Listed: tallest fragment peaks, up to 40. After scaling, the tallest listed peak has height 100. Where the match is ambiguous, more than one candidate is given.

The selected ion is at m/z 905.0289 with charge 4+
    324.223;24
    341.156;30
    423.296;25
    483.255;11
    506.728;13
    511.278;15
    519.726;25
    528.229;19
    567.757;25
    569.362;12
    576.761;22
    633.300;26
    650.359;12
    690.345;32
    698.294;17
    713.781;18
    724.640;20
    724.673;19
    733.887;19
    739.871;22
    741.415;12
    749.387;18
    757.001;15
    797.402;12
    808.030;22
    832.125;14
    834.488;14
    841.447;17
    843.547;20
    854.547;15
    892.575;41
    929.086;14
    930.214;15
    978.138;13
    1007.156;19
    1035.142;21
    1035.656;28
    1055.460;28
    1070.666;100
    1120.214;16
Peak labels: none
Potential peptides: unknown
Measured neutral mass: 3616.086 Da

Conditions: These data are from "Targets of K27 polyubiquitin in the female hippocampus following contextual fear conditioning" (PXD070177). The sample was sourced from Rattus norvegicus. Conditions of this sample: strain: Sprague-Dawley; material: dorsal hippocampus CA1; extract: K27 polyubiquitin immunoprecipitation; sex: female. Proteolysis: trypsin. The mass spectrometer used for acquisition was Bruker Daltonics timsTOF series.